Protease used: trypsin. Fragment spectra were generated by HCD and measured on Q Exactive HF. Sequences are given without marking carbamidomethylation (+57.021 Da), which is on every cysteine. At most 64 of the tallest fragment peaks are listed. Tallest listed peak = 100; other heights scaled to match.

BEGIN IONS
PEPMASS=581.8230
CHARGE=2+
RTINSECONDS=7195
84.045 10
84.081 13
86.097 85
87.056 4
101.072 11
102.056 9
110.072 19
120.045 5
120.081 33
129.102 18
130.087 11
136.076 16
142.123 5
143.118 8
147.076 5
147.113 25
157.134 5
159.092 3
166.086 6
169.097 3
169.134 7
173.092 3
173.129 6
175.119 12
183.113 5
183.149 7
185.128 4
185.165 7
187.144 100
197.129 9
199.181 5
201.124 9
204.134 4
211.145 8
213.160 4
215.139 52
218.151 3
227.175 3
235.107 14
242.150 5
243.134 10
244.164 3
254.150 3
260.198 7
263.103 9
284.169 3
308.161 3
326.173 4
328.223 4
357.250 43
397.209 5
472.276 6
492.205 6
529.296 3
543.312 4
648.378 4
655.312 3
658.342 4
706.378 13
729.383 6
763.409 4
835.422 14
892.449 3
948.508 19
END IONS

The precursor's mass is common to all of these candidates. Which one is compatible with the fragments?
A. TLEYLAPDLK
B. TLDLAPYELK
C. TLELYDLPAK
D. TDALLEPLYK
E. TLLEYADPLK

E (TLLEYADPLK).

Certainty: 99%
Fragment assignments:
* 147.113 = y(1)+
* 260.198 = y(2)+
* 357.250 = y(3)+
* 472.276 = y(4)+
* 543.312 = y(5)+
* 706.378 = y(6)+
* 835.422 = y(7)+
* 948.508 = y(8)+
* 215.139 = b(2)+
* 328.223 = b(3)+
* 129.102 = y(1)-H2O+
* 130.087 = y(1)-NH3+
* 197.129 = b(2)-H2O+
* 187.144 = a(2)+
* 183.149 = internal PL-CO
* 199.181 = internal LL-CO
* 211.145 = internal PL
* 227.175 = internal LL
* 235.107 = internal YA
* 243.134 = internal LE
* 326.173 = internal DPL
* 397.209 = internal ADPL
* 84.045 = imm E-H2O
* 84.081 = imm K-NH3
* 86.097 = imm L/I
* 102.056 = imm E
* 136.076 = imm Y